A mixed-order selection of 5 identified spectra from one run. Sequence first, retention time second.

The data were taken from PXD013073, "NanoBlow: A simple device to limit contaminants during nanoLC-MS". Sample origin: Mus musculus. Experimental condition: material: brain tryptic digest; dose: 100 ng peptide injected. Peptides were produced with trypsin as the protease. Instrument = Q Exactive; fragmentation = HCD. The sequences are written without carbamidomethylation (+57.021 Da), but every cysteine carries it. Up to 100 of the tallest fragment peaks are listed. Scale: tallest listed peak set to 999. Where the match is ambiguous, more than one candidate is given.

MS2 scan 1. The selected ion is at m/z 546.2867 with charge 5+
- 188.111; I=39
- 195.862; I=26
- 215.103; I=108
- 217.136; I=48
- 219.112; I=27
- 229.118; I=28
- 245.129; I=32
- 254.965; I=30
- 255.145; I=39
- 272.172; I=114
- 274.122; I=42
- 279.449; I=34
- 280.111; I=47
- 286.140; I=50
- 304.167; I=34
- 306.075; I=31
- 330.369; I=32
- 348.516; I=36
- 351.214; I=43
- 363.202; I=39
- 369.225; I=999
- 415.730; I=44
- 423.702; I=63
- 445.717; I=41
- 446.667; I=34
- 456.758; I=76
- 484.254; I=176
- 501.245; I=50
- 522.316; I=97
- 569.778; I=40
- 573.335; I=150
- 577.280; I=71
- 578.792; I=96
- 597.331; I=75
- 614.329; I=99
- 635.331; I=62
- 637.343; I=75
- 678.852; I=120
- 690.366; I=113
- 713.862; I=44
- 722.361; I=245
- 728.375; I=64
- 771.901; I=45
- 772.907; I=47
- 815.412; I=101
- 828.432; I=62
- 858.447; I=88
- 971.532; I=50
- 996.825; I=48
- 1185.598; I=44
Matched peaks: b(2) at 215.103 | y(2)-NH3 at 255.145 | y(2) at 272.172 | y(7)(2+) at 456.758 | int. LSYH at 501.245 | y(4) at 522.316 | y(9)(2+) at 578.792 | y(10)(2+) at 635.331 | y(5) at 637.343 | y(11)(2+) at 678.852 | y(12)-NH3(2+) at 713.862 | y(12)(2+) at 722.361 | y(13)(2+) at 771.901 | b(7) at 828.432
Call: DVLSYHIPFLVSSIEDFKDHIPR
How sure: 99%
RT (min): 107.1

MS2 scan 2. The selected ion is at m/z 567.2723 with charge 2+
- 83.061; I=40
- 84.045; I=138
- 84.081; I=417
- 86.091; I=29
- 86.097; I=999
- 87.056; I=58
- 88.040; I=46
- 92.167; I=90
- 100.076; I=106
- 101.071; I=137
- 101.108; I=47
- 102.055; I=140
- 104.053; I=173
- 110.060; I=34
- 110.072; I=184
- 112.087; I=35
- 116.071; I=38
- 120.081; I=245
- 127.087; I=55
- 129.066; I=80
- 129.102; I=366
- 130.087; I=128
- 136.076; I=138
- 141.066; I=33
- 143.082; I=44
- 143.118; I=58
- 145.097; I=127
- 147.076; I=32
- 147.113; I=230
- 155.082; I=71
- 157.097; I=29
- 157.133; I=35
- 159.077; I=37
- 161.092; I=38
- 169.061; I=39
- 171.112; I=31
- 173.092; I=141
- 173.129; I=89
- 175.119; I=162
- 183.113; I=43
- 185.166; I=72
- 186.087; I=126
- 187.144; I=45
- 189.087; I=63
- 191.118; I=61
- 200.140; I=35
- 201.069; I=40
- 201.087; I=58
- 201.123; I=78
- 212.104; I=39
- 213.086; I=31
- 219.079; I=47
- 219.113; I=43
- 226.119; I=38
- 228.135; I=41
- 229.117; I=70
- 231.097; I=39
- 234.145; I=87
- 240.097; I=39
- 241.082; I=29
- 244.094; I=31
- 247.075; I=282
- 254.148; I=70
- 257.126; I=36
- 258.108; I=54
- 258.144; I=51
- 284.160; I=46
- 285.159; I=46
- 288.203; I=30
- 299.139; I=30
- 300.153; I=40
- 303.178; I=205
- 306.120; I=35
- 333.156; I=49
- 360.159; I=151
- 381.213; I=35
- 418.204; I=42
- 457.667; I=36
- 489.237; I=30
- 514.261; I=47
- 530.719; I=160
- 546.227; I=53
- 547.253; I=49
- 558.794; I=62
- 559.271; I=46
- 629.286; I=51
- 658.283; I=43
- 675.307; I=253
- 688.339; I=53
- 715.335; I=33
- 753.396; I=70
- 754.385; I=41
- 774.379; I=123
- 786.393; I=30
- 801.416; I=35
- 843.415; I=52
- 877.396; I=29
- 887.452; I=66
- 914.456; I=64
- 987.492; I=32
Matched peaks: immonium E-H2O at 84.045 | immonium L/I at 86.097 | immonium D at 88.040 | immonium Q at 101.071 | immonium E at 102.055 | immonium M at 104.053 | immonium R-NH3 at 112.087 | y(1) at 175.119 | a(2) at 219.079 | b(2) at 247.075 | y(2) at 303.178 | b(3) at 360.159 | y(3) at 418.204 | y(4) at 547.253 | y(5)-NH3 at 658.283 | y(5) at 675.307 | y(6) at 774.379 | y(7) at 887.452
Call: MDLVQEDQR
How sure: 99%
RT (min): 31.6

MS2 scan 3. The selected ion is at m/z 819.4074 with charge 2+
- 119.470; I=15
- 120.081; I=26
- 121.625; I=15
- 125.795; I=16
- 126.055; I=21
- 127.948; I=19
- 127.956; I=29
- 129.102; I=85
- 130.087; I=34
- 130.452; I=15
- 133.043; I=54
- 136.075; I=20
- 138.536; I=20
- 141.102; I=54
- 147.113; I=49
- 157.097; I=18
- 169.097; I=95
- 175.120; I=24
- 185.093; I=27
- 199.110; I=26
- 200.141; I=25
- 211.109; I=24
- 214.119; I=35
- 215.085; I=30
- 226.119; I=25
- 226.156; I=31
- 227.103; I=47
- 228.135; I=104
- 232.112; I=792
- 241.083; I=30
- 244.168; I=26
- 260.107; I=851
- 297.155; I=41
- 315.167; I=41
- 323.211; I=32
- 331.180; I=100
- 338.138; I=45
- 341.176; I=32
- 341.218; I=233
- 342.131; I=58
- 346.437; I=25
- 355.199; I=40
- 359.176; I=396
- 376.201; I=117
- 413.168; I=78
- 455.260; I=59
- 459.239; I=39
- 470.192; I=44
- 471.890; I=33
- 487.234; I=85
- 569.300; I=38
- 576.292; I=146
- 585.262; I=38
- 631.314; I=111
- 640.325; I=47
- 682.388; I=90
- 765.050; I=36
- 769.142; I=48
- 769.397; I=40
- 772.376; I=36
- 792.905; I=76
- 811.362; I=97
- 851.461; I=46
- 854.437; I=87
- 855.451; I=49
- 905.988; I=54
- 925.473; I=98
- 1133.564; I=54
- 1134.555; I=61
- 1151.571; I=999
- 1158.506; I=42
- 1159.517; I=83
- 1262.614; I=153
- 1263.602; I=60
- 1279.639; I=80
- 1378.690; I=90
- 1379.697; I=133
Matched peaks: y(1)-H2O at 129.102 | y(1)-NH3 at 130.087 | a(1) at 133.043 | y(1) at 147.113 | int. PE-CO at 199.110 | int. VQ-CO at 200.141 | int. QP at 226.119 | y(2)-H2O at 226.156 | int. PE at 227.103 | int. VQ at 228.135 | a(2) at 232.112 | y(2) at 244.168 | b(2) at 260.107 | a(3) at 331.180 | y(3) at 341.218 | b(3) at 359.176 | y(4) at 455.260 | a(4) at 459.239 | int. PEAGD at 470.192 | b(4) at 487.234 | y(5) at 569.300 | y(11)(2+) at 576.292 | y(12)-H2O(2+) at 631.314 | y(12)(2+) at 640.325 | y(6) at 682.388 | y(8) at 854.437 | y(9) at 925.473 | y(11)-H2O at 1133.564 | y(11)-NH3 at 1134.555 | y(11) at 1151.571 | y(12)-NH3 at 1262.614 | y(12) at 1279.639 | y(13) at 1378.690 | y(13) 13C at 1379.697
Call: CVVQPEAGDLNNPPK
How sure: 99%
RT (min): 41.8

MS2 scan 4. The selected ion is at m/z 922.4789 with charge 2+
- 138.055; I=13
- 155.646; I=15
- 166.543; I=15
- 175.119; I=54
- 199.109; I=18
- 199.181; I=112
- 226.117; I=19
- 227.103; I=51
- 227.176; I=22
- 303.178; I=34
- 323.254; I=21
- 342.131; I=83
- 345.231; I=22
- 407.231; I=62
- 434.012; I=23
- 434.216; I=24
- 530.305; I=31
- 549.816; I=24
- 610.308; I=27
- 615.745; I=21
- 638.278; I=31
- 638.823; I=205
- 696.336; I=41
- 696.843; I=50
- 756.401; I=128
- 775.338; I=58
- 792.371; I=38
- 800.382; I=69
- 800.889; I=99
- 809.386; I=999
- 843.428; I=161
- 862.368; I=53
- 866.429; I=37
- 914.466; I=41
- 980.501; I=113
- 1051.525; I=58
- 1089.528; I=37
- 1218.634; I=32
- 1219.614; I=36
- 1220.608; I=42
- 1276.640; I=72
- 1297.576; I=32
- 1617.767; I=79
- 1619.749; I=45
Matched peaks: y(1) at 175.119 | int. PE-CO at 199.109 | a(2) at 199.181 | int. GPA at 226.117 | int. PE at 227.103 | b(2) at 227.176 | y(2) at 303.178 | int. PED at 342.131 | y(4) at 530.305 | y(11)(2+) at 610.308 | y(12)(2+) at 638.823 | y(13)(2+) at 696.336 | y(13)(2+) 13C at 696.843 | y(6) at 756.401 | y(15)-H2O(2+) at 800.382 | y(15)-H2O(2+) 13C at 800.889 | y(15)(2+) at 809.386 | y(7) at 843.428 | y(8) at 980.501 | y(9) at 1051.525 | y(11) at 1219.614 | y(11) 13C at 1220.608 | y(12) at 1276.640 | y(15) at 1617.767
Call: LIPEDGPAAHSPEQVQR
How sure: 99%
RT (min): 37.2

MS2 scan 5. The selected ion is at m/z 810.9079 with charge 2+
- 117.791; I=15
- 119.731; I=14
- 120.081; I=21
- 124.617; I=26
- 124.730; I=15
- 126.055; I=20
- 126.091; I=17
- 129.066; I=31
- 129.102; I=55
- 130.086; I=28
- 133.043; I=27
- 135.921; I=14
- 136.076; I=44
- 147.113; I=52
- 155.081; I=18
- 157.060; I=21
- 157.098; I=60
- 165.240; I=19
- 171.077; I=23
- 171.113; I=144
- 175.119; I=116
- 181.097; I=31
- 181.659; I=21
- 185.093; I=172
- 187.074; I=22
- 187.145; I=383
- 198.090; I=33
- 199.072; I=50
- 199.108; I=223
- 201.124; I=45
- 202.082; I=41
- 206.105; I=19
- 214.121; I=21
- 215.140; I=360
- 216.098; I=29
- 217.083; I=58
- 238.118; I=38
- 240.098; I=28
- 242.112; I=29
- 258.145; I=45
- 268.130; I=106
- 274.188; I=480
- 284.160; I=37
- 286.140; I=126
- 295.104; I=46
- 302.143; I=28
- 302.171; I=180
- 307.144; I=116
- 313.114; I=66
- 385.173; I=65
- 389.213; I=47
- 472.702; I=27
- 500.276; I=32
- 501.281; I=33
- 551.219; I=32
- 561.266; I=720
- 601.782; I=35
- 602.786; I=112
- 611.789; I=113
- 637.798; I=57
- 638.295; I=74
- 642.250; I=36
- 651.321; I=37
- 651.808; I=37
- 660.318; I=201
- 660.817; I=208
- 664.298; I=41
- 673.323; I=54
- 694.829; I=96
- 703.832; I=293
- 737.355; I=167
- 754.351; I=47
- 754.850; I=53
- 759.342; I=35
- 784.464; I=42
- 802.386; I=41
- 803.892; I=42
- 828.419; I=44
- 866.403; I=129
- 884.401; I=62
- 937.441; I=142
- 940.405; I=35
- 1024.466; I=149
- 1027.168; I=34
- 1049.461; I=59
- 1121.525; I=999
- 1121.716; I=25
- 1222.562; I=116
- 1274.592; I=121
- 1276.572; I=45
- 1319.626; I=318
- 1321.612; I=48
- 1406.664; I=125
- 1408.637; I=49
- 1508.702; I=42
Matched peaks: immonium Y at 136.076 | int. SP-CO at 157.098 | int. PT-CO at 171.113 | y(1) at 175.119 | int. PT-H2O at 181.097 | int. SP at 185.093 | a(2) at 187.145 | int. PT at 199.108 | int. LS at 201.124 | b(2) at 215.140 | int. SPT-H2O at 268.130 | y(2) at 274.188 | b(3)-H2O at 284.160 | int. SPT at 286.140 | b(3) at 302.171 | int. PSAE at 385.173 | y(3) at 389.213 | b(5) at 500.276 | y(10)(2+) at 561.266 | y(11)-H2O(2+) at 602.786 | y(11)(2+) at 611.789 | y(12)-NH3(2+) at 651.808 | y(12)(2+) at 660.318 | y(12)(2+) 13C at 660.817 | y(13)-H2O(2+) at 694.829 | y(13)(2+) at 703.832 | y(6) at 737.355 | precursor-NH3(2+) at 802.386 | y(7) at 866.403 | y(8) at 937.441 | y(9) at 1024.466 | y(10) at 1121.525 | y(11) at 1222.562 | y(12) at 1319.626 | y(13) at 1406.664
Call: TLSPTPSAEGYQDVR
How sure: 99%
RT (min): 42.9